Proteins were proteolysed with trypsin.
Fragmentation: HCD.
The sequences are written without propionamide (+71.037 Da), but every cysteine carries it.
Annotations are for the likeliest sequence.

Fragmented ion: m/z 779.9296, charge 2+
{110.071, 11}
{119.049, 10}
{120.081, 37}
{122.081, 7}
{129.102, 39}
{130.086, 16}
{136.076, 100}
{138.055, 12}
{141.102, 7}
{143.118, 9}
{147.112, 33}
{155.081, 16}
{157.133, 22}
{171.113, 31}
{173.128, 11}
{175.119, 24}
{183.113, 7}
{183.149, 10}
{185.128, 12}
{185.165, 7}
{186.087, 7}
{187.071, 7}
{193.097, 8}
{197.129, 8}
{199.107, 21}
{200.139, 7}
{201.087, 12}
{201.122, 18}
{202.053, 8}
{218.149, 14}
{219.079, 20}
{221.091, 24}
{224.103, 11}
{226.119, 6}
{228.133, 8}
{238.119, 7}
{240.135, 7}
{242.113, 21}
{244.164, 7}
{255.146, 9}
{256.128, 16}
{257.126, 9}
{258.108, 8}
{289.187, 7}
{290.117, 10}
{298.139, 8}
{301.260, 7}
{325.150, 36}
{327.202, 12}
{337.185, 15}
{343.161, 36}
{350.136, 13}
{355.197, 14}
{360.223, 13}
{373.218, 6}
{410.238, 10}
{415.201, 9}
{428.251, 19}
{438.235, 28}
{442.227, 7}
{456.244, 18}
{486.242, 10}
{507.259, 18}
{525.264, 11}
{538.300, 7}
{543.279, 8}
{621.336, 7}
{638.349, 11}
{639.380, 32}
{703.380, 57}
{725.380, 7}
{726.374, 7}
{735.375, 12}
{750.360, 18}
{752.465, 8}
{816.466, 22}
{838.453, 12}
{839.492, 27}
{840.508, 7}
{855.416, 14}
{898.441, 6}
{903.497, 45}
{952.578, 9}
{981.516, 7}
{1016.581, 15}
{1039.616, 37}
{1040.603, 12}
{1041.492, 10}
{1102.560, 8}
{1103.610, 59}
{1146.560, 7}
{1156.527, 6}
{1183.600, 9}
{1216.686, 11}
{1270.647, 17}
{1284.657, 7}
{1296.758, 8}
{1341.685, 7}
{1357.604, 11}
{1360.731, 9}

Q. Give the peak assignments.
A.
m/z 147.112: y1 +K
m/z 218.149: y2 +A
m/z 289.187: y3 +A
m/z 360.223: y4 +A
m/z 507.259: y5 +M[Oxidation]
m/z 703.380: y7 +PV
m/z 816.466: y8 +L
m/z 903.497: y9 +S
m/z 1016.581: y10 +L
m/z 1103.610: y11 +S
m/z 1216.686: y12 +I
m/z 1360.731: y14 +GS
m/z 199.107: b2 +TP
m/z 256.128: b3 +G
m/z 343.161: b4 +S
m/z 456.244: b5 +I
m/z 543.279: b6 +S
m/z 129.102: y1-H2O
m/z 130.086: y1-NH3
m/z 200.139: y2-H2O
m/z 201.122: y2-NH3
m/z 639.380: y7-CH4SO
m/z 752.465: y8-CH4SO
m/z 839.492: y9-CH4SO
m/z 952.578: y10-CH4SO
m/z 1039.616: y11-CH4SO
m/z 238.119: b3-H2O
m/z 325.150: b4-H2O
m/z 438.235: b5-H2O
m/z 525.264: b6-H2O
m/z 638.349: b7-H2O
m/z 725.380: b8-H2O
m/z 171.113: a2
m/z 228.133: a3
m/z 428.251: a5
m/z 224.103: int(PGS-H2O)
m/z 242.113: int(PGS)
m/z 290.117: int(M[Oxidation]AA)
m/z 355.197: int(PGSI)
m/z 415.201: int(PVM[Oxidation]A)
m/z 442.227: int(PGSIS)

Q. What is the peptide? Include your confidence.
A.
#1 TPGSISLSLPVM[Oxidation]AAAK (99%)

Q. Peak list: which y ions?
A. y1, y2, y3, y4, y5, y7, y8, y9, y10, y11, y12 and y14.